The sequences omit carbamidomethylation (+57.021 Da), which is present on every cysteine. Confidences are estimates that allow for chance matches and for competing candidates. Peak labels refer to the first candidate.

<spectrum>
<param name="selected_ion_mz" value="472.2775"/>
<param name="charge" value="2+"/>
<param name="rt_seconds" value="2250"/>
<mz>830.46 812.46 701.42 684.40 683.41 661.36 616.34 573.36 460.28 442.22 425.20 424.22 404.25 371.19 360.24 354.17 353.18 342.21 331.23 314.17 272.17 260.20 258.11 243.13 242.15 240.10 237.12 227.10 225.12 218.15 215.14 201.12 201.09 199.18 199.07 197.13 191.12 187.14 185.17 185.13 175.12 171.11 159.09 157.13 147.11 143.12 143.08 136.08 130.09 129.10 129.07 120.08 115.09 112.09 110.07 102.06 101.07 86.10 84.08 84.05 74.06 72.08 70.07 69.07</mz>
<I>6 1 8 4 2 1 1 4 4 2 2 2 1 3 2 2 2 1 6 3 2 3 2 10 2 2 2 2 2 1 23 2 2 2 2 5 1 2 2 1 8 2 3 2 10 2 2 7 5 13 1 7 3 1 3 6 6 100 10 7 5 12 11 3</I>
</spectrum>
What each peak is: imm. E-18 at 84.05, imm. K-17 at 84.08, imm. L/I at 86.10, imm. Q at 101.07, imm. E at 102.06, y1-18 at 129.10, y1-17 at 130.09, y1 at 147.11, int AL-28 at 157.13, int AL at 185.13, int EA at 201.09, a2 at 215.14, b2-18 at 225.12, int EQ-18 at 240.10, int QL at 242.15, b2 at 243.13, int EQ at 258.11, y2 at 260.20, int LEA at 314.17, y3 at 331.23, y6-18^2+ at 342.21, b3-18 at 353.18, b3-17 at 354.17, b3 at 371.19, y4 at 460.28, y5 at 573.36, y6-18 at 683.41, y6-17 at 684.40, y6 at 701.42, y7-18 at 812.46, y7 at 830.46
Candidates, best first:
- IEQLEALK, probability 0.99
Molecular formula: C42H74N10O14
Monoisotopic mass: 942.5386 Da
Mass error: +2.0 ppm
Explained intensity: 71%
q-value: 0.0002
Precursor neutral mass: 942.540 Da

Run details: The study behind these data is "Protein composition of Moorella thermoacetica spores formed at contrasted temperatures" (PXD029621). Sample organism: Moorella thermoacetica ATCC 39073. The study asks how sporulation temperature affects the structure and protein composition of Moorella thermoacetica spores. Spores were produced at the optimal (55 °C) or low-limit (45 °C) temperature, and total spore protein extracts were compared by label-free shotgun proteomics on three biological replicates per temperature. Sample conditions: strain: ATCC 39073; material: spores; treatment: sporulation at 55 °C; medium: meat liver agar; extract: total spore protein extract. The proteins were cleaved with trypsin. Acquisition details: instrument Exactive Plus, fragmentation HCD.